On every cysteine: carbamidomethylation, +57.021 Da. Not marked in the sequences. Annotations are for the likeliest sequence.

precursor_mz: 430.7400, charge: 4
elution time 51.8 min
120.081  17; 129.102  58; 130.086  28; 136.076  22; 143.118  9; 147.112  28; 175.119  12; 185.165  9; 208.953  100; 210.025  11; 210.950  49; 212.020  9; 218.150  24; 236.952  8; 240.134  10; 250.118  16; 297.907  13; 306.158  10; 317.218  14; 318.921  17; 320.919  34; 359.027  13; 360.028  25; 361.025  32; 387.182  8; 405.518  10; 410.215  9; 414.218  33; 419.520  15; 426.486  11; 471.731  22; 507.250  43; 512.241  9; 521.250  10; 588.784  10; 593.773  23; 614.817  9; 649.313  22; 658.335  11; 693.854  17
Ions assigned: y1 +K at 147.112; y2 +A at 218.150; y3 +V at 317.218; y1-H2O at 129.102; y1-NH3 at 130.086; b2-NH3 at 240.134; b2-H2O 2+ at 120.081; b5-NH3 2+ at 306.158; b10-NH3 2+ at 614.817; b11-NH3 2+ at 658.335; b12-NH3 2+ at 693.854; parent-NH3 4+ at 426.486
Likeliest peptide: QKLEEKRAFDSAVAK (confidence 60%)
Neutral mass: 1718.931 Da

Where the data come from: Organisms in this study: Homo sapiens and Mus musculus. The protease used was trypsin. The instrument was Q Exactive.